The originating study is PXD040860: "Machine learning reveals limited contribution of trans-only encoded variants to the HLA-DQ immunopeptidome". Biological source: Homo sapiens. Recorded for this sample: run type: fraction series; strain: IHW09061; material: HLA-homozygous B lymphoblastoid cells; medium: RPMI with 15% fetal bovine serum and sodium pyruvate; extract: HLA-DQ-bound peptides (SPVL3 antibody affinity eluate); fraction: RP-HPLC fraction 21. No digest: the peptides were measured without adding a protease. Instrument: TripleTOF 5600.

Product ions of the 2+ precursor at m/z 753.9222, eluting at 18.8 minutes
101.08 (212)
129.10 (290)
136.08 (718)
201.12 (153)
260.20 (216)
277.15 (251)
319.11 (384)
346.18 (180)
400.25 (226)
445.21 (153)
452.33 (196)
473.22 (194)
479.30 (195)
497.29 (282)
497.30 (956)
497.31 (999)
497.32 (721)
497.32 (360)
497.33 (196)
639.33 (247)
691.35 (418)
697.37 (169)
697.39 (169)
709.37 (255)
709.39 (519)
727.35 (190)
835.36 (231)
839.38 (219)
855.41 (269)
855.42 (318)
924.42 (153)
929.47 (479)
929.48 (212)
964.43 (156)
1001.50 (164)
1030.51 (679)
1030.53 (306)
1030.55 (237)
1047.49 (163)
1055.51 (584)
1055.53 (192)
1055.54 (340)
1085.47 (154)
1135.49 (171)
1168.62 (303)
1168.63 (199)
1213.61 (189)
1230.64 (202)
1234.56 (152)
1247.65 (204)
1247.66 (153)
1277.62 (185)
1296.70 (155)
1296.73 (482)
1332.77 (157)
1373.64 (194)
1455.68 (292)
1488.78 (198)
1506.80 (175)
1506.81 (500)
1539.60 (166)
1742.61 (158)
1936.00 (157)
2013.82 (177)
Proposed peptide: LPKLSISETYDLK [90%]
Mods: none
Calculated monoisotopic mass: 1505.8341 Da
Precursor error: -2.8 ppm
Explained intensity: 17%
Bonds covered: 7 of 12
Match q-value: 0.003
Protein: Alpha-1-antiproteinase (SERPINA1, P34955)
Location: 310-322
Species: Bos taurus
Peak labels: y1-H2O at 129.10 | Y immonium at 136.08 | y2 at 260.20 | b4 at 452.33 | y5 at 639.33 | y12++ at 697.39 | y7 at 855.41 | y9 at 1055.53 | y10 at 1168.62 | b11-NH3 at 1230.64 | b11 at 1247.65 | y11 at 1296.70